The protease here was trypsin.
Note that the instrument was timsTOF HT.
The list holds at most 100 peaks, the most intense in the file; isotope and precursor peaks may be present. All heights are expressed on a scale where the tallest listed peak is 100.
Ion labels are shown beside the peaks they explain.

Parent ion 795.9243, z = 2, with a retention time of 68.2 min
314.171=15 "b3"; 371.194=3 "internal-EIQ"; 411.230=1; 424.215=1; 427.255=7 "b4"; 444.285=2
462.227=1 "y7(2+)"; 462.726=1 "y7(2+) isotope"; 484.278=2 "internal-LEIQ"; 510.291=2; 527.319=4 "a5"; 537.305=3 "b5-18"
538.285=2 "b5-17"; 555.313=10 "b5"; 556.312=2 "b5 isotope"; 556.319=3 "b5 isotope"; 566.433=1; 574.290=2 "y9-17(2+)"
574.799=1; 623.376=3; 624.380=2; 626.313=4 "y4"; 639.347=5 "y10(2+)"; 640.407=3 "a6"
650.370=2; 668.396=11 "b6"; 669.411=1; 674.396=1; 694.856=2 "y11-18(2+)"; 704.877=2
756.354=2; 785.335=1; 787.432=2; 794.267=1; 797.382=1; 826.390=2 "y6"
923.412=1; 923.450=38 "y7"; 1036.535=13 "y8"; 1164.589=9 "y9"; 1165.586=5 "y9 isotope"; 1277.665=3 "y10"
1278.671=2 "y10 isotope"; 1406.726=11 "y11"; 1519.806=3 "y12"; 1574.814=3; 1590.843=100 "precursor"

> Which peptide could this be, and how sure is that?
{"ALEIQLPAEHWQR": 0.99}

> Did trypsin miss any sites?
There are none.

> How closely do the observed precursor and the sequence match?
The calculated m/z is 795.9230, so the error is +1.6 ppm.

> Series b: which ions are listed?
b3, b4, b5 and b6.